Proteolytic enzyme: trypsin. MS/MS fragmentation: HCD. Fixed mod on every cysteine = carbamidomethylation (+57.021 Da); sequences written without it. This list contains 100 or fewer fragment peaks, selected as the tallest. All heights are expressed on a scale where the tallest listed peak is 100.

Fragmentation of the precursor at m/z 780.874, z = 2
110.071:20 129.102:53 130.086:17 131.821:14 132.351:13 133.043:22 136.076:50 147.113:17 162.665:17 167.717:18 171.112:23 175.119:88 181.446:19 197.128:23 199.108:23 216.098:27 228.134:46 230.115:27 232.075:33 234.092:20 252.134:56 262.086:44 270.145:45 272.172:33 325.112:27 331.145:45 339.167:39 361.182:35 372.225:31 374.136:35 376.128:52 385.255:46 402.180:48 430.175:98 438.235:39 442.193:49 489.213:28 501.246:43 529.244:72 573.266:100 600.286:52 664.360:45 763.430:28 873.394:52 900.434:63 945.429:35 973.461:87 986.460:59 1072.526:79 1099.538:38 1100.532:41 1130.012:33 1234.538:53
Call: CTNIVTGEEGDLPR (confidence 99%)
Formula: C63H105N19O25S
Monoisotopic mass: 1559.7250 Da
Residues whose order the peaks leave open: C1-T2, T6-D11
Assignments: y1 at 175.12; y2 at 272.17; y3 at 385.26; y9 at 973.46; y10 at 1072.53; b2 at 262.09; b3 at 376.13; b4 at 489.21; a1 at 133.04; a2 at 234.09